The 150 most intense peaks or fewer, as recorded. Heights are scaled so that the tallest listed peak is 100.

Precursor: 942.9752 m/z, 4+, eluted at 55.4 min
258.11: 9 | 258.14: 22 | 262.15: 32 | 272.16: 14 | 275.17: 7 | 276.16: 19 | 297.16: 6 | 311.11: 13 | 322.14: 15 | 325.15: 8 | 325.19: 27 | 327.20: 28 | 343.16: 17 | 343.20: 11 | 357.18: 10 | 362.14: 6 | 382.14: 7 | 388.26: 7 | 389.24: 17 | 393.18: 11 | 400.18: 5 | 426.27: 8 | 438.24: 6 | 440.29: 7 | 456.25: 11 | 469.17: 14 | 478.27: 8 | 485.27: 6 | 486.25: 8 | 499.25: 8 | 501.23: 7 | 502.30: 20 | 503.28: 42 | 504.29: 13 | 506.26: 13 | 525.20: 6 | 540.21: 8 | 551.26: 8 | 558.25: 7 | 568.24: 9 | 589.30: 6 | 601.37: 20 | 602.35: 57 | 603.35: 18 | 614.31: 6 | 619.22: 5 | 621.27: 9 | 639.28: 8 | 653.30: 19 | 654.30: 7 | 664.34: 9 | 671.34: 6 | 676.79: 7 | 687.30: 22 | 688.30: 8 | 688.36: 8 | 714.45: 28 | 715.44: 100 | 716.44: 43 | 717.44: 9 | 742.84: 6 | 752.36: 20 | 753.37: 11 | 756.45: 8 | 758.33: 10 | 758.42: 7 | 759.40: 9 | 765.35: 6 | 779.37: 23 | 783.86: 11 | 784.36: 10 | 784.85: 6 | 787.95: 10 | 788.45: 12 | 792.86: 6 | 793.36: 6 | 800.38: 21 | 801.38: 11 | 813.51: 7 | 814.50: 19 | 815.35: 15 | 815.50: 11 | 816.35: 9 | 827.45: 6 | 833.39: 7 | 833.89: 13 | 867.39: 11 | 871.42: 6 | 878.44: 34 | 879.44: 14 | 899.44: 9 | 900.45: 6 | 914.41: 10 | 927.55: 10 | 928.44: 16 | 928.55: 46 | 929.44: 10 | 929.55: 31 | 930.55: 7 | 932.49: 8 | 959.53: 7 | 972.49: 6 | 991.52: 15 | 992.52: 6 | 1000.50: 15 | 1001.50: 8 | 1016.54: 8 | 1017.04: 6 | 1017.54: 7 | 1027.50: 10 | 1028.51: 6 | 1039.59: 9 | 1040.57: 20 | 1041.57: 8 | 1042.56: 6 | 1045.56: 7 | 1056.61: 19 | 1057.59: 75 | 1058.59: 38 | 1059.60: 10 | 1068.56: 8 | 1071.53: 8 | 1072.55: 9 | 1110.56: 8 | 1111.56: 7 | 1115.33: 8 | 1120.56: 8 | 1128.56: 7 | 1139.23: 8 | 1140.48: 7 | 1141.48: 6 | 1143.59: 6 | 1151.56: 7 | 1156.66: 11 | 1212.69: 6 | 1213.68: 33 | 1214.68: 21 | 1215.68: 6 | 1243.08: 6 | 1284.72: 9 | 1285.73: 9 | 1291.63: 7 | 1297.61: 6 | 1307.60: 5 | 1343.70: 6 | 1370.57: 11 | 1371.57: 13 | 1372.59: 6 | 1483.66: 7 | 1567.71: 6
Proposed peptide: AISAYMVDTGDTELTVLKSGAEGSSEVENVIVNLQ[Deamidated]K (prob. 0.70); else AISAYMVDTGDTELTVLKSGAEGSSEVENVIVN[Deamidated]LQK (prob. 0.20)
Localization is not certain.
Source protein: Prepilin-type N-terminal cleavage/methylation domain-containing protein (Cthe_1104, A3DEF7) | Species: Acetivibrio thermocellus | Neutral mass: 3767.872 Da
Peak identities for the first candidate:
m/z 258.11: int GAE
m/z 258.14: y2-H2O
m/z 272.16: b3
m/z 276.16: y2
m/z 322.14: int SAY
m/z 325.15: int VEN-H2O
m/z 325.19: b4-H2O
m/z 327.20: int NVI
m/z 343.16: int VEN
m/z 343.20: b4
m/z 357.18: int NLQ[Deamidated]
m/z 389.24: y3
m/z 426.27: int NVIV
m/z 440.29: int IVNL
m/z 456.25: int ENVI
m/z 478.27: a5
m/z 485.27: y4-H2O
m/z 486.25: y4-NH3
m/z 503.28: y4
m/z 504.29: y4 13C
m/z 506.26: b5
m/z 602.35: y5
m/z 603.35: y5 13C
m/z 715.44: y6
m/z 716.44: y6 13C
m/z 717.44: y6 13C2
m/z 814.50: y7
m/z 815.50: y7 13C
m/z 833.39: b8-H2O
m/z 878.44: y17-H2O^2
m/z 928.55: y8
m/z 929.55: y8 13C
m/z 930.55: y8 13C2
m/z 1039.59: y9-H2O
m/z 1040.57: y9-NH3
m/z 1041.57: y9-NH3 13C
m/z 1042.56: y20-H2O^2
m/z 1057.59: y9
m/z 1058.59: y9 13C
m/z 1059.60: y9 13C2
m/z 1156.66: y10

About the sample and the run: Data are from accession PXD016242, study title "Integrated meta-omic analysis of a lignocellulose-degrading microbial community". Conditions of this sample: organism: SEM1b microbial consortium (Ruminiclostridium thermocellum, Coprothermobacter proteolyticus, Methanothermobacter thermautotrophicus and others); material: cells from culture; medium: spruce cellulose medium; time: 13 h. Enzyme: trypsin. Acquisition details: instrument Q Exactive, fragmentation HCD.